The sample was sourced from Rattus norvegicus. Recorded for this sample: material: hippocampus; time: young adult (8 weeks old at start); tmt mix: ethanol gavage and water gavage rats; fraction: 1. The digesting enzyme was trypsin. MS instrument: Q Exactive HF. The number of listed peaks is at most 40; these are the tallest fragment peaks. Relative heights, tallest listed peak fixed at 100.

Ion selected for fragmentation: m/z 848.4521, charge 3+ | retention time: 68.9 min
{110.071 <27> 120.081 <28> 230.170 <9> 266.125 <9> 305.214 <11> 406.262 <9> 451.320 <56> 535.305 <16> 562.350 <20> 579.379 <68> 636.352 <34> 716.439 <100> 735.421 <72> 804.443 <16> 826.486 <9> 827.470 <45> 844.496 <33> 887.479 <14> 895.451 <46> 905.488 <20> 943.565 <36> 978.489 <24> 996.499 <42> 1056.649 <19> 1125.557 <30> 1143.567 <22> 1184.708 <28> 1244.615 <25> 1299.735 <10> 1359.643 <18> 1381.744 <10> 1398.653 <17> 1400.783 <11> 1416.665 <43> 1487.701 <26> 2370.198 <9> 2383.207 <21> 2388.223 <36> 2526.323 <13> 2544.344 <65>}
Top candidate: [TMTpro]-TETVC[Carbamidomethyl]TFTDGALVQHQK[TMTpro]
Estimated confidence: very high
PTMs: a TMTpro tag on the N-terminus, carbamidomethylation on C5 and a TMTpro tag on K17
Calculated monoisotopic mass: 2542.3347 Da
Error: -0.1 ppm
Intensity explained: 81%
Bonds covered: 16 of 16
Protein's organism: Rattus norvegicus
Observed mass: 2542.334 Da
Order not shown by the fragments: none
Interpreted peaks: 110.07 -> imm H, 120.08 -> imm F, 266.13 -> internal QH, 305.21 -> tag ion, 406.26 -> b1, 451.32 -> y1, 535.31 -> b2, 562.35 -> y2-NH3, 579.38 -> y2, 636.35 -> b3, 716.44 -> y3, 735.42 -> b4, 826.49 -> y4-H2O, 827.47 -> y4-NH3, 844.50 -> y4, 895.45 -> b5, 943.57 -> y5, 978.49 -> b6-H2O, 996.50 -> b6, 1056.65 -> y6, 1125.56 -> b7-H2O, 1143.57 -> b7, 1184.71 -> y8, 1244.62 -> b8, 1299.74 -> y9, 1359.64 -> b9, 1398.65 -> b10-H2O, 1400.78 -> y10, 1416.67 -> b10, 1487.70 -> b11